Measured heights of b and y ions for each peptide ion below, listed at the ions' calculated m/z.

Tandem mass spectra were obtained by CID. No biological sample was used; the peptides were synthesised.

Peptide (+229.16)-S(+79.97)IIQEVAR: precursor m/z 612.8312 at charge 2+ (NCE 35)
175.119, 9 "y1"; 246.156, 12 "y2"; 301.666, 4 "y5 2+"; 345.224, 53 "y3"; 358.208, 2 "y6 2+"; 397.169, 42 "b1"; 474.267, 46 "y4"; 510.253, 4 "b2"; 602.326, 62 "y5"; 623.337, 38 "b3"
715.410, 66 "y6"; 751.395, 30 "b4"; 828.494, 100 "y7"; 880.438, 48 "b5"; 979.506, 24 "b6"; 1050.543, 30 "b7"

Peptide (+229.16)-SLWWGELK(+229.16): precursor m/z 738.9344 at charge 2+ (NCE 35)
317.202, 33 "b1"; 376.276, 44 "y1"; 430.286, 52 "b2"; 431.255, 11 "y5 2+"; 489.360, 49 "y2"; 524.295, 1 "y6 2+"; 580.837, 2 "y7 2+"; 616.366, 71 "b3"; 618.402, 19 "y3"; 675.424, 100 "y4"
802.445, 42 "b4"; 859.466, 10 "b5"; 861.503, 83 "y5"; 988.509, 37 "b6"; 1047.583, 56 "y6"; 1101.593, 24 "b7"; 1160.667, 21 "y7"

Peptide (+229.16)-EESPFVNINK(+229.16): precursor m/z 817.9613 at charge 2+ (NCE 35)
359.213, 34 "b1"; 376.276, 31 "y1"; 488.255, 76 "b2"; 490.319, 43 "y2"; 530.821, 2 "y7 2+"; 574.337, 6 "y8 2+"; 575.287, 64 "b3"; 603.403, 27 "y3"; 672.340, 3 "b4"; 717.446, 73 "y4"
819.409, 5 "b5"; 918.477, 49 "b6"; 963.582, 9 "y6"; 1032.520, 34 "b7"; 1060.635, 100 "y7"; 1145.604, 26 "b8"; 1147.667, 65 "y8"; 1259.647, 24 "b9"; 1276.710, 26 "y9"

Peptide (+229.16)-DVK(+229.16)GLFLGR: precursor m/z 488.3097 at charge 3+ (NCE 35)
175.119, 7 "y1"; 232.140, 1 "y2"; 345.224, 21 "y3"; 401.265, 9 "b3 2+"; 429.776, 16 "b4 2+"; 444.266, 3 "b2"; 492.293, 3 "y4"; 510.332, 12 "y7 2+"; 559.852, 100 "b6 2+"; 605.377, 2 "y5"
616.394, 46 "b7 2+"; 644.905, 67 "b8 2+"; 662.398, 5 "y6"

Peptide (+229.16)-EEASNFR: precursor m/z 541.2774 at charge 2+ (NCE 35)
175.119, 19 "y1"; 262.135, 4 "y4 2+"; 297.653, 4 "y5 2+"; 322.187, 10 "y2"; 359.213, 31 "b1"; 362.175, 1 "y6 2+"; 436.230, 3 "y3"; 488.255, 100 "b2"; 523.262, 49 "y4"; 559.292, 40 "b3"
594.299, 70 "y5"; 646.325, 28 "b4"; 723.342, 41 "y6"; 760.367, 73 "b5"; 907.436, 52 "b6"

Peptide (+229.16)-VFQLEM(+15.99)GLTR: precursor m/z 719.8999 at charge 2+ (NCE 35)
329.239, 50 "b1"; 593.308, 50 "y5"; 604.366, 50 "b3"; 846.492, 100 "b5"; 1110.561, 50 "y9"

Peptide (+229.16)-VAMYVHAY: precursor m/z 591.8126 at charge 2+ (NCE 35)
182.081, 2 "y1"; 253.118, 3 "y2"; 329.239, 1 "b1"; 390.177, 15 "y3"; 392.178, 3 "y6 2+"; 465.757, 100 "b6 2+"; 489.246, 2 "y4"; 501.276, 95 "b7 2+"; 531.316, 4 "b3"; 652.309, 55 "y5"
694.380, 12 "b4"; 793.448, 62 "b5"; 854.387, 1 "y7"; 930.507, 4 "b6"; 1001.544, 1 "b7"

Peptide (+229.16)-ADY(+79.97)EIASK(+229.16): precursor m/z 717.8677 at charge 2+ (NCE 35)
301.207, 33 "b1"; 376.276, 63 "y1"; 416.234, 100 "b2"; 463.308, 82 "y2"; 510.254, 1 "y6 2+"; 534.345, 64 "y3"; 567.768, 4 "y7 2+"; 647.429, 65 "y4"; 659.264, 79 "b3"; 776.472, 11 "y5"
788.307, 51 "b4"; 901.391, 63 "b5"; 972.428, 72 "b6"; 1019.501, 87 "y6"; 1059.460, 16 "b7"; 1134.528, 47 "y7"

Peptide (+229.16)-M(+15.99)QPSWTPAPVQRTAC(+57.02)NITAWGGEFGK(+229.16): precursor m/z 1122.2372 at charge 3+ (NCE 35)
580.366, 20 "y3"; 823.451, 60 "y6"; 976.476, 20 "b6"; 1009.530, 40 "y7"; 1073.529, 20 "b7"; 1080.568, 60 "y8"; 1146.591, 20 "y19 2+"; 1181.615, 40 "y9"; 1195.118, 60 "y20 2+"; 1245.642, 60 "y21 2+"
1271.630, 40 "b20 2+"; 1338.681, 20 "y22 2+"; 1393.173, 40 "b23 2+"; 1430.724, 100 "y24 2+"; 1495.218, 40 "b25 2+"; 1568.773, 20 "y12"

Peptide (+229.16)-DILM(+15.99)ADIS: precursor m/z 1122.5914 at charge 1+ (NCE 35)
345.197, 7 "b1"; 458.281, 11 "b2"; 571.365, 21 "b3"; 718.401, 16 "b4"; 789.438, 14 "b5"; 904.465, 100 "b6"; 1017.549, 85 "b7"

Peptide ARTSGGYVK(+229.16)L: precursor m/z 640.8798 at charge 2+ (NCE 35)
228.146, 8 "b2"; 329.193, 3 "b3"; 396.704, 2 "b8 2+"; 416.225, 3 "b4"; 473.247, 5 "b5"; 476.787, 2 "y7 2+"; 489.360, 45 "y2"; 527.311, 5 "y8 2+"; 530.268, 3 "b6"; 575.333, 100 "b9 2+"
588.428, 38 "y3"; 605.361, 13 "y9 2+"; 693.331, 5 "b7"; 751.492, 15 "y4"; 792.400, 10 "b8"; 808.513, 20 "y5"; 865.534, 25 "y6"; 952.567, 27 "y7"; 1053.614, 42 "y8"

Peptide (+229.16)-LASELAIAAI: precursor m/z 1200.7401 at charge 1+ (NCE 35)
414.291, 5 "b2"; 501.323, 7 "b3"; 630.366, 3 "b4"; 743.450, 6 "b5"; 814.487, 17 "b6"; 858.493, 2 "y9"; 927.571, 25 "b7"; 998.608, 23 "b8"; 1069.646, 100 "b9"

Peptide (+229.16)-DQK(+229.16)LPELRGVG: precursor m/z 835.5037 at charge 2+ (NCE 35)
345.197, 13 "b1"; 388.230, 2 "y4"; 473.256, 2 "b2"; 501.314, 39 "y5"; 585.350, 9 "b6 2+"; 599.379, 5 "y9 2+"; 630.357, 2 "y6"; 641.892, 6 "b7 2+"; 663.409, 100 "y10 2+"; 719.943, 27 "b8 2+"
727.410, 27 "y7"; 748.453, 13 "b9 2+"; 797.988, 17 "b10 2+"; 840.494, 2 "y8"; 943.598, 23 "b4"; 1040.651, 2 "b5"; 1169.693, 40 "b6"; 1197.752, 3 "y9"; 1282.777, 2 "b7"; 1325.810, 12 "y10"
1495.900, 3 "b9"

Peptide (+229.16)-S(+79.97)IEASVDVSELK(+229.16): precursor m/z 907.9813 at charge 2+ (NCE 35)
376.276, 28 "y1"; 397.169, 5 "b1"; 489.360, 17 "y2"; 510.253, 1 "b2"; 553.319, 1 "y8 2+"; 618.402, 10 "y3"; 639.295, 13 "b3"; 705.434, 20 "y4"; 709.901, 3 "y11 2+"; 710.332, 14 "b4"
797.364, 6 "b5"; 804.503, 100 "y5"; 896.433, 3 "b6"; 919.530, 19 "y6"; 1011.460, 19 "b7"; 1018.598, 13 "y7"; 1105.630, 20 "y8"; 1110.528, 10 "b8"; 1176.667, 21 "y9"; 1197.560, 2 "b9"
1305.710, 13 "y10"; 1326.603, 4 "b10"; 1418.794, 10 "y11"; 1439.687, 7 "b11"